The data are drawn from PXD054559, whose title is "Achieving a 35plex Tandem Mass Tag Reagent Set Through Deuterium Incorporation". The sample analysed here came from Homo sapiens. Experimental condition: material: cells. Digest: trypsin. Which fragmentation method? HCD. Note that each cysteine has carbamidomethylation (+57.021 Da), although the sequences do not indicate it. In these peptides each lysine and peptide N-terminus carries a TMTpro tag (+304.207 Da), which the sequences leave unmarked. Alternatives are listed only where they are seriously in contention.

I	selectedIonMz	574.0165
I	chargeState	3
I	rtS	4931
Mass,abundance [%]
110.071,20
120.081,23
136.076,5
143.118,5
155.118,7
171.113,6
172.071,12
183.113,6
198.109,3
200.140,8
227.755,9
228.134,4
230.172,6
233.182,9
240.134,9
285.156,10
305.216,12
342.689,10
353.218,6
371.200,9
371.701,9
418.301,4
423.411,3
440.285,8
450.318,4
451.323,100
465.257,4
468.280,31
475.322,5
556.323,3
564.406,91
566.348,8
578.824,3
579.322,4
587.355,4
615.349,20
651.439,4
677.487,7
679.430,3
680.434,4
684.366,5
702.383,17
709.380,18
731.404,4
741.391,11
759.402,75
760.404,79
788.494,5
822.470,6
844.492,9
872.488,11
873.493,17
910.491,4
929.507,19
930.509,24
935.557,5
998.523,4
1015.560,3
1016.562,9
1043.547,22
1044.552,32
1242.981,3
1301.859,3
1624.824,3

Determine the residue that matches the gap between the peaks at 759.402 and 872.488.
That is a gap of 113.086, so it matches leucine or isoleucine (L/I) (residue mass 113.084).

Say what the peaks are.
  120.081 F immonium
  136.076 Y immonium
  143.118 int GL-CO
  171.113 int GL
  172.071 int GN
  200.140 int NI-CO
  228.134 int NI
  285.156 int LGN
  305.216 cleaved tag
  440.285 a1
  451.323 y1
  468.280 b1
  564.406 y2
  587.355 a2
  615.349 b2
  677.487 y3
  684.366 b3-H2O
  702.383 b3
  731.404 a4
  741.391 b4-H2O
  759.402 b4
  844.492 a5
  872.488 b5
  929.507 b6
  1015.560 a7
  1043.547 b7

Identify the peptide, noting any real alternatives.
YFSGLGNIIK
Probability correct: 99%

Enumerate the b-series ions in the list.
b1, b2, b3, b4, b5, b6 and b7.